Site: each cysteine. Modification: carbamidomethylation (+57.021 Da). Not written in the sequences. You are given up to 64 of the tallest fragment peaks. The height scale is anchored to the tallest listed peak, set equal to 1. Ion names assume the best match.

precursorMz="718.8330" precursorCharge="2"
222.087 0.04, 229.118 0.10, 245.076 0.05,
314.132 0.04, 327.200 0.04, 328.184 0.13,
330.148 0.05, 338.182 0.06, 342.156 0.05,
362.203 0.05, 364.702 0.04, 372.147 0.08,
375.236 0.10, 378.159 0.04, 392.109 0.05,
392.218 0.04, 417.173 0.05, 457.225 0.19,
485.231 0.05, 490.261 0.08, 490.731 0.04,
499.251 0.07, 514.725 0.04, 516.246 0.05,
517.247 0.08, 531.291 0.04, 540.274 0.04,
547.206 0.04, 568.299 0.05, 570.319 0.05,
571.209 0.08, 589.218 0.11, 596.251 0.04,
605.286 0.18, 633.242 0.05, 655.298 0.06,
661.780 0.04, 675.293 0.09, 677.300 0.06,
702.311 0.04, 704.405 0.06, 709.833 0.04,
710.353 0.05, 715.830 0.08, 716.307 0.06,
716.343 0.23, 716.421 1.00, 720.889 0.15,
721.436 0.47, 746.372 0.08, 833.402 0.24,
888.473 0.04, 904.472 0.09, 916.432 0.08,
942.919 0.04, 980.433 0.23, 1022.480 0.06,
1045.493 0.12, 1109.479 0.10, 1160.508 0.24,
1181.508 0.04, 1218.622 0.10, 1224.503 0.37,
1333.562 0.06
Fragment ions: {"b3": 328.184, "y3": 375.236, "internal DEM[Oxidation]": 392.109, "b4": 457.225, "y4": 490.261, "y8(2+)": 490.731, "y5": 605.286, "y6-H2O": 702.311, "precursor-H2O(2+)": 709.833, "y7": 833.402, "y8-CH4SO": 916.432, "y8": 980.433, "y9": 1109.479, "y10-CH4SO": 1160.508, "y10": 1224.503}
Peptide candidates:
1. IVDEM[Oxidation]LDDDTVR [0.99]
Modified residues: oxidation on M5 | Formula: C58H97N15O25S | Monoisotopic mass: 1435.6501 Da | Precursor error: +1.0 ppm | Explained intensity: 32% | Bond coverage: 7 of 11 | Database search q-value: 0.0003 | Measured neutral mass: 1435.651 Da

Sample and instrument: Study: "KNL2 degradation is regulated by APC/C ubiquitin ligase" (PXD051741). Sample from Arabidopsis thaliana. Recorded for this sample: extract: IgG bead affinity purification, in-gel tryptic digest. Cleavage enzyme: trypsin. Instrument = maXis.